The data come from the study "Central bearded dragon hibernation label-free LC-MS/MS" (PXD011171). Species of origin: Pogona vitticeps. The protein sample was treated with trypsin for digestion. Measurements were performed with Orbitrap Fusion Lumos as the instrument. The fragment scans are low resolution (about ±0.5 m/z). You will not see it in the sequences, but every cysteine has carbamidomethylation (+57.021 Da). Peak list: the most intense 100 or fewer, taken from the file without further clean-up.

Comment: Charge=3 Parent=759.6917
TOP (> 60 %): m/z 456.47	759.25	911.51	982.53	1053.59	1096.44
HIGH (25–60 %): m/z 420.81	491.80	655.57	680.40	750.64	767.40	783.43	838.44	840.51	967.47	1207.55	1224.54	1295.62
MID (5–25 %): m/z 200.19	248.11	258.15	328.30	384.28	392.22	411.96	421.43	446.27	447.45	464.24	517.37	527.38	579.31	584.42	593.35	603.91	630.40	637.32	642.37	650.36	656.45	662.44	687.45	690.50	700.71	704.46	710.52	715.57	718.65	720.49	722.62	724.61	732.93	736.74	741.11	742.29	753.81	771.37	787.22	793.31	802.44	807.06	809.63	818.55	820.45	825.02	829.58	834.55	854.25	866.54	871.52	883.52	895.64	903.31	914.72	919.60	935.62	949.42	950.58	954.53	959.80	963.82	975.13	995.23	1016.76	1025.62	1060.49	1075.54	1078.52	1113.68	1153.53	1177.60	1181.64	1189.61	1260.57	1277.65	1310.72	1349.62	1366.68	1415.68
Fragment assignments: y_2 +TK 248.11; y_4 +SE 464.24; y_5 +E 593.35; y_6 +S 680.40; y_7 +S 767.40; y_8 +A 838.44; y_9 +E 967.47; y_10 +E 1096.44; y_11 +Q 1224.54; y_12 +A 1295.62; y_13 +A 1366.68; b_3 +RVQ 384.28; b_5 +EA 584.42; b_6(2+) +A 328.30; b_7 +Q 783.43; b_7(2+) 392.22; b_8 +G 840.51; b_8(2+) 420.81; b_9 +A 911.51; b_9(2+) 456.47; b_10 +A 982.53; b_10(2+) 491.80; b_11 +A 1053.59; b_11(2+) 527.38; b_12 +Q 1181.64; b_13 +E 1310.72; b_14(2+) +E 720.49; y_4-H2O 446.27; y_8-H2O 820.45; y_9-H2O 949.42; y_10-H2O 1078.52; y_13-NH3 1349.62; a_10 954.53; b_6 or b_13(2+) 655.57; precursor-H2O(3+) 753.81; y_9-H2O M+1 950.58
ID: RVQEAAQGAAAQEEASSESETK
Conf.: 99%
PTMs: none; Molecular formula: C90H149N29O40; Theoretical neutral mass: 2276.0517 Da; Intensity explained: 55%; Backbone bonds with an ion: 16 of 21; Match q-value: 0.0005; Protein: Small ribosomal subunit protein bS16m (MRPS16, A0A6J0UUQ6); Neutral mass: 2276.053 Da